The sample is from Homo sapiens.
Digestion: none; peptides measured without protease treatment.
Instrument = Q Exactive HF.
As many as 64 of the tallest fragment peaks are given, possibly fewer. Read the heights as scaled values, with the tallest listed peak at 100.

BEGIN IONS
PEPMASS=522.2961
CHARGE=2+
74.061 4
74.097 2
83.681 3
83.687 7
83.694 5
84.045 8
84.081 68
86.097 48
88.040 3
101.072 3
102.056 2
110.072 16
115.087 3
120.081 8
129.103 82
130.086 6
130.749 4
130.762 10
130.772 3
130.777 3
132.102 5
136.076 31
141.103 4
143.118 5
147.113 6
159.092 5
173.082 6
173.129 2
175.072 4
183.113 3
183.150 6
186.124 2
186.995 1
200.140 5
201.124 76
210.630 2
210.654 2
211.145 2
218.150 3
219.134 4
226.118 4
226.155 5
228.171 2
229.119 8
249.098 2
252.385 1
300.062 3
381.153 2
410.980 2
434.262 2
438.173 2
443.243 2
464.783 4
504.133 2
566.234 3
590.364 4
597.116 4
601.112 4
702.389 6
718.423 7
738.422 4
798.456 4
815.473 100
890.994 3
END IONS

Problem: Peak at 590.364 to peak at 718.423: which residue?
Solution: Measured gap 128.059 versus residue mass 128.059: a match to glutamine (Q).

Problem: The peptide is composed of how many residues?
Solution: Number of residues: 9.

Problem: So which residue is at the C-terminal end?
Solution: Leucine or isoleucine (L/I).

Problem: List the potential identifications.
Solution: DLPQRKSSL (99%)

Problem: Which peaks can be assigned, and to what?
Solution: 84.045: immonium Q-NH3 | 84.081: immonium K-NH3 | 86.097: immonium L/I | 88.040: a1 | 101.072: immonium Q | 132.102: y1 | 175.072: internal SS | 183.150: internal LP-CO | 201.124: a2 | 211.145: internal LP | 219.134: y2 | 226.118: internal PQ | 229.119: b2 | 434.262: y4 | 464.783: y8 2+ | 590.364: y5 | 718.423: y6 | 738.422: b6 | 798.456: y7-NH3 | 815.473: y7

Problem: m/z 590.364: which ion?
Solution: The peak at m/z 590.364 is the ion y5, which here means the last 5 residues (RKSSL), charge 1+.